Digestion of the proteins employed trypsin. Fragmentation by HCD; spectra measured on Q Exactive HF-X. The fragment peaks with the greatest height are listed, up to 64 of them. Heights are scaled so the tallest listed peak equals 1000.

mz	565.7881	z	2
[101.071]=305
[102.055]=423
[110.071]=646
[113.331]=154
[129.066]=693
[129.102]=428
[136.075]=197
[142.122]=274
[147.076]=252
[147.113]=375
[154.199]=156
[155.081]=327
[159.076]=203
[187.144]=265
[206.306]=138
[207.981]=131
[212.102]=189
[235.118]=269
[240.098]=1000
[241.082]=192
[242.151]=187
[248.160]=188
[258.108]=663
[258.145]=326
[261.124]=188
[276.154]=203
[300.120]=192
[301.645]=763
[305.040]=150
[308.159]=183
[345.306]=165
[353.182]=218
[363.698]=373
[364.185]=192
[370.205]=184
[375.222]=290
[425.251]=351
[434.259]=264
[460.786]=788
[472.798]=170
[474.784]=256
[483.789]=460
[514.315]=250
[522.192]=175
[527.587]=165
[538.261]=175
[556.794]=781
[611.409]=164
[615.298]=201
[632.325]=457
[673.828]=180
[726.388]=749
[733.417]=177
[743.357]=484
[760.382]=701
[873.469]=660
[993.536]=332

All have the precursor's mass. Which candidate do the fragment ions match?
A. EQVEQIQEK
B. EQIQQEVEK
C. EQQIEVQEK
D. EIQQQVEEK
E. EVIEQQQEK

B

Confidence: high, 99%
Peak labels: 147.113 y1 | 276.154 y2 | 375.222 y3 | 632.325 y5 | 760.382 y6 | 873.469 y7 | 258.108 b2 | 129.102 y1-H2O | 258.145 y2-H2O | 615.298 y5-NH3 | 743.357 y6-NH3 | 240.098 b2-H2O | 241.082 b2-NH3 | 353.182 b3-H2O | 102.055 a1 | 370.205 int. QIQ | 101.071 imm(Q)